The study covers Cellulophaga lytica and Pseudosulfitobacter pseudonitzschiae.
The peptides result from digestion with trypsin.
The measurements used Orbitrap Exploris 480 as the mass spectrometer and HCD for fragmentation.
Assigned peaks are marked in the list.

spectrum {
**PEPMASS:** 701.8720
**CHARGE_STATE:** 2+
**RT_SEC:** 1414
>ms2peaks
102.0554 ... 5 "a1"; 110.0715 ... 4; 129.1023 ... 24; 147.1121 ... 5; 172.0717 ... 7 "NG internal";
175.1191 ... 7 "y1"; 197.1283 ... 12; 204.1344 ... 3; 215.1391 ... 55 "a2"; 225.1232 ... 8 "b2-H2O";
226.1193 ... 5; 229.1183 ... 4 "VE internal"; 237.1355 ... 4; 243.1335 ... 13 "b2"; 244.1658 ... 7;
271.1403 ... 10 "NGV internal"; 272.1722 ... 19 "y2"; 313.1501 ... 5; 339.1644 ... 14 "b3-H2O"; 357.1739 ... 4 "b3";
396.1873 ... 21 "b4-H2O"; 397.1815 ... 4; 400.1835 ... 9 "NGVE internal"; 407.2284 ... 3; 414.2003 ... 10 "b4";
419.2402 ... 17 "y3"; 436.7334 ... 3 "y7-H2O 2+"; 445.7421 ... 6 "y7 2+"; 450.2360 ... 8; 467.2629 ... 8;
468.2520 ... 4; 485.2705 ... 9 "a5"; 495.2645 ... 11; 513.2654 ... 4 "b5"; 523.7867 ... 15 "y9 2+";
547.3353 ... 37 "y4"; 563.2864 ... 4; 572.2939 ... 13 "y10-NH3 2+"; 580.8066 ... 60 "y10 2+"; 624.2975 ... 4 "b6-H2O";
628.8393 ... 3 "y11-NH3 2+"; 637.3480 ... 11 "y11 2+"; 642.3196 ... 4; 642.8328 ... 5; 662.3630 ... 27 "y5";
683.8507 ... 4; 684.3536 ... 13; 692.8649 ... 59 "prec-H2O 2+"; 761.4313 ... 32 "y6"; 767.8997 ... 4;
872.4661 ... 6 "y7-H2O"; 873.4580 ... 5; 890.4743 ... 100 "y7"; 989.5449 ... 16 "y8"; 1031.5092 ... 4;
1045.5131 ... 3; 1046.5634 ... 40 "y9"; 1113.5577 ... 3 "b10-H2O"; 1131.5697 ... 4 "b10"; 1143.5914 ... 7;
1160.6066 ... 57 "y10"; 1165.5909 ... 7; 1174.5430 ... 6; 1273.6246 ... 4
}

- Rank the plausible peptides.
  EINGVEVDKFPR
Confidence: 99%

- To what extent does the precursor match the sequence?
  Against the calculated m/z of 701.8699, the error is +3.0 ppm.